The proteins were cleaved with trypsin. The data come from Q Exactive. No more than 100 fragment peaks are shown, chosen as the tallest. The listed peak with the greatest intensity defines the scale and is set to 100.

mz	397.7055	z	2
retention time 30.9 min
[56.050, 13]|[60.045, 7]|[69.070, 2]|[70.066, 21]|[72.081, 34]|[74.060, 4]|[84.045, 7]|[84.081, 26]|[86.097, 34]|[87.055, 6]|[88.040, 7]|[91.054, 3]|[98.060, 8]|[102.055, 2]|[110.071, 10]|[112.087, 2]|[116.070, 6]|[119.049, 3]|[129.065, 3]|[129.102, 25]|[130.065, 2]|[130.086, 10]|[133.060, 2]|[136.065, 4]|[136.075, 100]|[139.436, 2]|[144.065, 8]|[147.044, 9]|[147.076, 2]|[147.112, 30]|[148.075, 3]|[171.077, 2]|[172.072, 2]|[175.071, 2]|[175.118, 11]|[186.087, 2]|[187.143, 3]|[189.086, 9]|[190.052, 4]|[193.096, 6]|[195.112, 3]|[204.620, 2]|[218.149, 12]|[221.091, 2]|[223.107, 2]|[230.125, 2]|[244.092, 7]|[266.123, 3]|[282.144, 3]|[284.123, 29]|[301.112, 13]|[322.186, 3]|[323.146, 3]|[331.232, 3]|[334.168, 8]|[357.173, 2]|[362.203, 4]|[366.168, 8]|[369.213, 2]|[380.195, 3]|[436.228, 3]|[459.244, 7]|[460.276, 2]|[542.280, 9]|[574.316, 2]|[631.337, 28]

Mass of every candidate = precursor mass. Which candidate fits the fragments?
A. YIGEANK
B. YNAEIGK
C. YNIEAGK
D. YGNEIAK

Answer D: YGNEIAK.

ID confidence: high, 99%
Matched peaks: 147.112 [y1 +K], 218.149 [y2 +A], 331.232 [y3 +I], 460.276 [y4 +E], 574.316 [y5 +N], 631.337 [y6 +G], 221.091 [b2 +YG], 129.102 [y1-H2O], 130.086 [y1-NH3], 193.096 [a2], 301.112 [internal-GNE], 357.173 [internal-NEI], 84.045 [imm. E-H2O], 84.081 [imm. K-NH3], 86.097 [imm. L/I], 87.055 [imm. N], 102.055 [imm. E], 136.075 [imm. Y]